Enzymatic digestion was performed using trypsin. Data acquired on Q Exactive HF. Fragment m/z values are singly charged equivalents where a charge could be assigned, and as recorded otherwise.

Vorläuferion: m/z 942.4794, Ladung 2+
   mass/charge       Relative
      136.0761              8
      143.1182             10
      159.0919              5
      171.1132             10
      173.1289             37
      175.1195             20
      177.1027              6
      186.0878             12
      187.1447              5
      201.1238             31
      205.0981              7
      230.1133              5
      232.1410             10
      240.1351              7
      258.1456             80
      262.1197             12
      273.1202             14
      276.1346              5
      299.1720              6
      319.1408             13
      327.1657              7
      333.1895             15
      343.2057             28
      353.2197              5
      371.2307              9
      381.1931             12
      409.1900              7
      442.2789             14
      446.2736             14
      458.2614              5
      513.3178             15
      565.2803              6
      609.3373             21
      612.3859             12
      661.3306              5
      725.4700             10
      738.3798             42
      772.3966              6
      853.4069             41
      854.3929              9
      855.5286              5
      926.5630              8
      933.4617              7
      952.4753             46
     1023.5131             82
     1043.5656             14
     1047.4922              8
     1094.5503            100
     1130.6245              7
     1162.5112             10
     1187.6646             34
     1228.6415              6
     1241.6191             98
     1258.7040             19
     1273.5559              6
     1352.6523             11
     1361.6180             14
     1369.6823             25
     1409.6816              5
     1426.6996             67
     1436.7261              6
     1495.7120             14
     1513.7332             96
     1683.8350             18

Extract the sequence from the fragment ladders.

Precursor m/z = 942.4794, charge = 2+, neutral mass = 1882.944 Da.

From the C-terminus, the y series, with water plus one proton (19.018) as its origin:
y1 175.1195: +156.1017 = R
y2 232.1410: +57.0215 = G
y3 333.1895: +101.0485 = T
y4 446.2736: +113.0841 = L/I
y5 609.3373: +163.0637 = Y
y6 738.3798: +129.0425 = E
y7 853.4069: +115.0271 = D
y8 952.4753: +99.0684 = V
y9 1023.5131: +71.0378 = A
y10 1094.5503: +71.0372 = A
y11 1241.6191: +147.0688 = F
y12 1369.6823: +128.0632 = Q
y13 1426.6996: +57.0173 = G
y14 1513.7332: +87.0336 = S
y16 1683.8350: +170.1018 = possibly A + V, or G + L/I
Last y ion to MH+: 200.12 = possibly L/I + S, or T + V

b series, reading in from the N-terminus, initial value a proton (1.007):
b2 201.1238: +200.1165 = possibly L/I + S, or T + V
b3 258.1456: +57.0218 = G
b4 371.2307: +113.0851 = L/I
b5 458.2614: +87.0307 = S

The steps fix [200.1165 Da]GLSGQFAAVDEYLTGR, where a mass stands for residues that they leave open. Any L could be I.

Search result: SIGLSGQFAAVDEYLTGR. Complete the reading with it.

SI weighs 200.116, for the gap of 200.1165.
Its calculated mass is 1882.942 Da, and the precursor gives 1882.944.

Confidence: 99%
Peaks accounted for: y10 at 1094.55; y11 at 1241.62; y14 at 1513.73; y9 at 1023.51; b3 at 258.15; y13 at 1426.70; y8 at 952.48; y6 at 738.38; y7 at 853.41; a2 at 173.13; b2 at 201.12; y12 at 1369.68; y5 at 609.34; y1 at 175.12; y16 at 1683.84; y3 at 333.19; internal SGQ at 273.12; y14-H2O at 1495.71; y4 at 446.27; internal GQ at 186.09; y12-NH3 at 1352.65; internal IG-CO at 143.12; internal IG at 171.11; y2 at 232.14; b4 at 371.23; imm Y at 136.08; b3-H2O at 240.14; b8-H2O at 772.40; y13-NH3 at 1409.68; b4-H2O at 353.22; internal QF at 276.13; b5 at 458.26